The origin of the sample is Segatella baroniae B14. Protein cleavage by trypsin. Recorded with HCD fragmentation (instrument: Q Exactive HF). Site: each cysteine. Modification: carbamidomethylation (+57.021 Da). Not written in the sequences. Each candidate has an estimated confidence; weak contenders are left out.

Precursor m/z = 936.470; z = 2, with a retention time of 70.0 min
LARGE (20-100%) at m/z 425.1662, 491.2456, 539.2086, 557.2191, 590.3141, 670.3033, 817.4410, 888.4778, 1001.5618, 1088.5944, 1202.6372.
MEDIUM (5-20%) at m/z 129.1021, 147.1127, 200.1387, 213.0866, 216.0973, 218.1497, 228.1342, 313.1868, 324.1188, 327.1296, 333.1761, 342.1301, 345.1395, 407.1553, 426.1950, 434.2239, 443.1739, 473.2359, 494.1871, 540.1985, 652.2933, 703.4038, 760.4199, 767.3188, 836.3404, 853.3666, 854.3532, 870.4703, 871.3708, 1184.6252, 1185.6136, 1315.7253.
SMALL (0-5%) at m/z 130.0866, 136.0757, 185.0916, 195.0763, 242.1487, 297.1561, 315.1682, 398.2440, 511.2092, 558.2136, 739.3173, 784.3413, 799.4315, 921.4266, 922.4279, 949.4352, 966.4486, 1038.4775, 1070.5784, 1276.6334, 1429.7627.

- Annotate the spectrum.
    147.1127 y1
  218.1497 y2
  333.1761 y3
  434.2239 y4
  491.2456 y5
  590.3141 y6
  703.4038 y7
  760.4199 y8
  817.4410 y9
  888.4778 y10
  1001.5618 y11
  1088.5944 y12
  1202.6372 y13
  1315.7253 y14
  1429.7627 y15
  213.0866 b2
  342.1301 b3
  443.1739 b4
  557.2191 b5
  670.3033 b6
  784.3413 b7
  871.3708 b8
  129.1021 y1-H2O
  130.0866 y1-NH3
  200.1387 y2-H2O
  315.1682 y3-H2O
  473.2359 y5-H2O
  799.4315 y9-H2O
  870.4703 y10-H2O
  1070.5784 y12-H2O
  1184.6252 y13-H2O
  1185.6136 y13-NH3
  195.0763 b2-H2O
  324.1188 b3-H2O
  425.1662 b4-H2O
  539.2086 b5-H2O
  540.1985 b5-NH3
  652.2933 b6-H2O
  767.3188 b7-NH3
  853.3666 b8-H2O
  854.3532 b8-NH3
  966.4486 b9-H2O
  1038.4775 b10-NH3
  185.0916 a2
  216.0973 internal TN
  228.1342 internal NL
  242.1487 internal IAG
  327.1296 internal ETN-H2O
  345.1395 internal ETN

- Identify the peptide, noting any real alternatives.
  #1 [-17.0265]-QTETNLNSIAGGLVGTDAK (confidence 99%)

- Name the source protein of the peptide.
  Putative RagB/SusD domain protein (PBR_0605, D8DZJ9), residues 613 to 631.

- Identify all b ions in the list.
  b2, b3, b4, b5, b6, b7 and b8.